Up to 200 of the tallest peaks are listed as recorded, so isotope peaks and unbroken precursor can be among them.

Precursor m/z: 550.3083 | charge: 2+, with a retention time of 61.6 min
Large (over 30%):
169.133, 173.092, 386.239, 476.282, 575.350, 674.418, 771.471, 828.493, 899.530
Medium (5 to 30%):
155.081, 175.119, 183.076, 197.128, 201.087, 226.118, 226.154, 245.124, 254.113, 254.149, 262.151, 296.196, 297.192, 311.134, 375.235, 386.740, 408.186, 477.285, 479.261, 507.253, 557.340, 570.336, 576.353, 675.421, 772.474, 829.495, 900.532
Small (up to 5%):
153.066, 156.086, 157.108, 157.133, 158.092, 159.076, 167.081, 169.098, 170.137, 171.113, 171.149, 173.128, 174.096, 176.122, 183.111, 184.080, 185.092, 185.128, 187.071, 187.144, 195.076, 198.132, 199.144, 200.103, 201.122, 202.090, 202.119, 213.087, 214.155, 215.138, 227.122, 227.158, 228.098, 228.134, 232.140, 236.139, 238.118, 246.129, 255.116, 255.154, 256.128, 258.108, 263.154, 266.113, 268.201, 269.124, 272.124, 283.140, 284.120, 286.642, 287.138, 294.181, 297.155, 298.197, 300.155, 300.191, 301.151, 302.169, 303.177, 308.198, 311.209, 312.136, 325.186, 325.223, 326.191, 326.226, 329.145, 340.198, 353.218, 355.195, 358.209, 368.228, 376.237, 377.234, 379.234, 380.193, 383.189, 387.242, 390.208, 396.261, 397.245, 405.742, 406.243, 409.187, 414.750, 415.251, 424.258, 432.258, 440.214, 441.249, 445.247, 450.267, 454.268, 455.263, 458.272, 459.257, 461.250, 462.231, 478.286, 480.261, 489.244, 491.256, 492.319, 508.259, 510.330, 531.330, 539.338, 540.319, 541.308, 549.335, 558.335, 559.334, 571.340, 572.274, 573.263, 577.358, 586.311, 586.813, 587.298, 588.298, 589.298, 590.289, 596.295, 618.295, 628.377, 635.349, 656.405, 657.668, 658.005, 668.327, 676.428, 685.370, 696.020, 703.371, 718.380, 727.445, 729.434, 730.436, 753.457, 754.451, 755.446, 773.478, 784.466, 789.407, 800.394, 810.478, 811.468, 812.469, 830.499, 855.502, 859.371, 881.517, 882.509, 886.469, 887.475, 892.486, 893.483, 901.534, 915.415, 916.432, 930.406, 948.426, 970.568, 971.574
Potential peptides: {"EAAGPVVTLSR": "confident"}
Molecular formula: C47H82N14O16 | Theoretical neutral mass: 1098.6033 Da | Share of listed intensity explained: 85% | Protein match: Peptidyl-dipeptidase, putative (SPO0414, Q5LWC8) | Residues: 209-219 | Order not fixed by the main ion series: none
Interpreted peaks: {"155.081": "int. GP", "156.086": "int. GP+i", "157.108": "y1-H2O", "158.092": "y1-NH3", "169.133": "int. PV-CO", "170.137": "int. PV-CO+i", "171.149": "int. VV-CO", "173.092": "a2", "173.128": "int. VT-CO", "174.096": "a2+i", "175.119": "y1", "176.122": "y1+i", "183.076": "b2-H2O", "183.111": "int. VT-H2O", "184.080": "b2-H2O+i", "187.144": "int. TL-CO", "197.128": "int. PV", "198.132": "int. PV+i", "199.144": "int. VV", "200.103": "int. AAG", "201.087": "b2", "201.122": "int. VT", "202.090": "b2+i", "215.138": "int. TL", "226.118": "int. AGP", "227.122": "int. AGP+i", "245.124": "y2-NH3", "246.129": "y2-NH3+i", "254.113": "b3-H2O", "254.149": "int. GPV", "255.116": "b3-H2O+i", "255.154": "int. GPV+i", "262.151": "y2", "263.154": "y2+i", "272.124": "b3", "296.196": "int. PVV", "297.155": "int. AAGP", "300.191": "int. VVT", "301.151": "a4", "302.169": "int. TLS", "311.134": "b4-H2O", "312.136": "b4-H2O+i", "325.186": "int. AGPV", "326.191": "int. AGPV+i", "329.145": "b4", "353.218": "int. GPVV", "358.209": "y3-NH3", "375.235": "y3", "376.237": "y3+i", "377.234": "y7-H2O²⁺", "386.239": "y7²⁺", "386.740": "y7²⁺+i", "387.242": "y7²⁺+2i", "397.245": "int. PVVT", "405.742": "y8-H2O²⁺", "406.243": "y8-H2O²⁺+i", "408.186": "b5-H2O", "409.187": "b5-H2O+i", "414.750": "y8²⁺", "415.251": "y8²⁺+i", "450.267": "y9²⁺", "458.272": "y4-H2O", "459.257": "y4-NH3", "476.282": "y4", "477.285": "y4+i", "478.286": "y4+2i", "507.253": "b6-H2O", "508.259": "b6-H2O+i", "510.330": "int. PVVTL", "541.308": "parent-H2O²⁺", "557.340": "y5-H2O", "575.350": "y5", "576.353": "y5+i", "577.358": "y5+2i", "656.405": "y6-H2O", "674.418": "y6", "675.421": "y6+i", "676.428": "y6+2i", "753.457": "y7-H2O", "771.471": "y7", "772.474": "y7+i", "773.478": "y7+2i", "810.478": "y8-H2O", "811.468": "y8-NH3", "812.469": "y8-NH3+i", "828.493": "y8", "829.495": "y8+i", "830.499": "y8+2i", "881.517": "y9-H2O", "882.509": "y9-NH3", "899.530": "y9", "900.532": "y9+i", "901.534": "y9+2i", "970.568": "y10", "971.574": "y10+i"}
Probable co-eluting peptide: ALDDDPAGIGR, charge 2, m/z 550.27; its peaks: b2 185.128, y2 232.140, b3 300.155, y6 570.336, y8 800.394, y9 915.415

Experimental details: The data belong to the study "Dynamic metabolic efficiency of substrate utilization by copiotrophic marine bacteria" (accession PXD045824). Species in the dataset: Alteromonas macleodii and Ruegeria pomeroyi DSS-3. Sample conditions: strain: DSS-3; material: cells; medium: acetate. Enzyme used for proteolysis: trypsin. Source instrument: Orbitrap Fusion.